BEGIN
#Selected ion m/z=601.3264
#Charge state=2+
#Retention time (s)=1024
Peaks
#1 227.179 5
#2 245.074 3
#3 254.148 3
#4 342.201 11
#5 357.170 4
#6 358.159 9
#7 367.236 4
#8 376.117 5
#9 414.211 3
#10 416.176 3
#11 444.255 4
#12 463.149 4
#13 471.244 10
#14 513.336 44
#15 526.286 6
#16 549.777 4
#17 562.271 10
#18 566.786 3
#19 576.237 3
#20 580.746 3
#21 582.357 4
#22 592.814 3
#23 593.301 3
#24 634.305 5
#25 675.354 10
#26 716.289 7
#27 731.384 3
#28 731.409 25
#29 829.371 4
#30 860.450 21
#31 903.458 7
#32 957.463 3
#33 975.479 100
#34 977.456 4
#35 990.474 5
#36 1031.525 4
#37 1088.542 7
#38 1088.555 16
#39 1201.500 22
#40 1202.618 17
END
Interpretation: LIDEMSPGVLK, almost certain, 99%
Modified residues: none
Elemental formula: C53H92N12O17S
Calculated mass: 1200.6424 Da
Precursor error: -3.5 ppm
Intensity explained: 63%
Cleavages seen: 5 of 10
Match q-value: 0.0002
From protein: Beta sliding clamp (Amuc_0816, B2UQB4)
Observed mass: 1200.638 Da
Order not shown by the fragments: M5-S6, P7-K11
Assigned peaks: 245.074 internal DE, 254.148 internal PGV, 342.201 b3, 358.159 internal IDE, 376.117 internal DEM, 463.149 internal DEMS, 471.244 b4, 513.336 y5, 582.357 y6-H2O, 592.814 precursor-NH3++, 731.409 y7, 860.450 y8, 957.463 y9-H2O, 975.479 y9, 1088.555 y10

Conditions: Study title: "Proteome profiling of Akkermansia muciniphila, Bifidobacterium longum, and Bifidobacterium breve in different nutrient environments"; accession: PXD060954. The sample was taken from Akkermansia muciniphila ATCC BAA-835. Sample details: strain: ATCC BAA-835; treatment: monoculture; medium: BHI base medium; material: cell pellet; time: 24 h. Proteins were digested with trypsin. Acquisition instrument: timsTOF Pro.